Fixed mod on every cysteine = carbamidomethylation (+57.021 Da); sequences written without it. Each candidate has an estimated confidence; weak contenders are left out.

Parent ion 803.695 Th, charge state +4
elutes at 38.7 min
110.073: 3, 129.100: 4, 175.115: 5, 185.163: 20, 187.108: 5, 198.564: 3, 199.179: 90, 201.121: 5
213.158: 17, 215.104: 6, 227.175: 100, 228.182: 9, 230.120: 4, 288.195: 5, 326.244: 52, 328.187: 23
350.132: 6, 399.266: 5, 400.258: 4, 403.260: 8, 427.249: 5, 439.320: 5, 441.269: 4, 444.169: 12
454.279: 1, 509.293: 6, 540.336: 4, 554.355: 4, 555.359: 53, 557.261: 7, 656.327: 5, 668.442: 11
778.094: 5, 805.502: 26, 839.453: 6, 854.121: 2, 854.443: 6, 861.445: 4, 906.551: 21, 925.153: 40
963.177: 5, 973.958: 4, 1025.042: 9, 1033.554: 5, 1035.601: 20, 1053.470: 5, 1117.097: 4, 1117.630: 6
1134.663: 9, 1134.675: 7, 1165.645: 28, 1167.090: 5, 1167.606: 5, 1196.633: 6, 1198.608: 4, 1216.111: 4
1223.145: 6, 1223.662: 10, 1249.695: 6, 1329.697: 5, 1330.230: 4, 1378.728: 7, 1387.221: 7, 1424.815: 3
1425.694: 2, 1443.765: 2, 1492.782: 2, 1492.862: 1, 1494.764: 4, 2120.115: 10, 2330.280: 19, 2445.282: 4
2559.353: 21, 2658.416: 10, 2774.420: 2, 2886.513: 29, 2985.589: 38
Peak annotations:
110.073  H immonium
185.163  int(IV-CO)
187.108  int(DV-CO)
199.179  a2
213.158  int(IV)
215.104  int(DV)
227.175  b2
326.244  b3
328.187  int(VID)
400.258  int(LASK)
403.260  y7(2+)
439.320  b4
441.269  int(IVID)
444.169  int(DVND)
509.293  y9-H2O(2+)
554.355  b5
555.359  y5
668.442  y6
805.502  y7
906.551  y8
925.153  y25(3+)
1025.042  y18(2+)
1033.554  y28(3+)
1035.601  y9
1117.097  y20(2+)
1117.630  y10-NH3
1134.663  y10
1165.645  y21(2+)
1223.145  y22(2+)
1249.695  y11
1329.697  y24(2+)
1378.728  y12
1387.221  y25(2+)
1443.765  y26(2+)
2120.115  y19
2330.280  y21
2445.282  y22
2559.353  y23
2658.416  y24
2886.513  y26
2985.589  y27
Putative peptide: IIVIDVNDPLASKLNDIEDVETHLPGLLR
ID confidence: 99%
Modifications: none
Bond coverage: 19 of 28
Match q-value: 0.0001
Observed mass: 3210.751 Da

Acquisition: Cells lysed, protein cleaned on 1D SDS-PAGE gel, trypsin digestion; nanoLC C18, 45 min gradient, TripleTOF 6600plus in SWATH mode, spectral library from gel slices. Protease used: trypsin. The instrument was TripleTOF 6600+.